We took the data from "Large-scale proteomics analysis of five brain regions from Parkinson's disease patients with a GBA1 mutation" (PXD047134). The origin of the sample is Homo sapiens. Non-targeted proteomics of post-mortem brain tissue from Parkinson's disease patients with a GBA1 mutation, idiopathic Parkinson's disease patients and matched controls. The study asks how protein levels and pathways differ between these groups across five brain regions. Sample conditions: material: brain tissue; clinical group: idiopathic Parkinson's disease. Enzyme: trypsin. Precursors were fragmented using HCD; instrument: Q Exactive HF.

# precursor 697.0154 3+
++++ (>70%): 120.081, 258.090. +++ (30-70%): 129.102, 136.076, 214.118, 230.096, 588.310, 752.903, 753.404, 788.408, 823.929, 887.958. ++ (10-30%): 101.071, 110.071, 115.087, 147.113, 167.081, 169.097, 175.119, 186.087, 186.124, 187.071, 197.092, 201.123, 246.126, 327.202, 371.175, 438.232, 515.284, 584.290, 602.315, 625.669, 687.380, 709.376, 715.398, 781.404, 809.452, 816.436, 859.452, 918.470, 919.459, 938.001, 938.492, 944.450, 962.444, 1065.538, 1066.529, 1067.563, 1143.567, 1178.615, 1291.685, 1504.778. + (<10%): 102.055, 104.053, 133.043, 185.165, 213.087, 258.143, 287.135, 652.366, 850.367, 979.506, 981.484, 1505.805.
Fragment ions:
175.119 → y1
709.376 → y12++
1504.778 → y13
788.408 → y14++
823.929 → y15++
859.452 → y16++
887.958 → y17++
186.087 → b3
101.071 → a2
214.118 → internal AAA
102.055 → imm E
120.081 → imm F
Sequence: GAGEGAAASPELSALEEAFRR [0.90]
Modified residues: none; Theoretical neutral mass: 2088.0236 Da; Bond coverage: 8 of 20; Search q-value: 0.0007; Organism: Homo sapiens; Precursor neutral mass: 2088.024 Da; Termini: one end was not made by the enzyme; Order taken from the database: G1-G3, P10-R20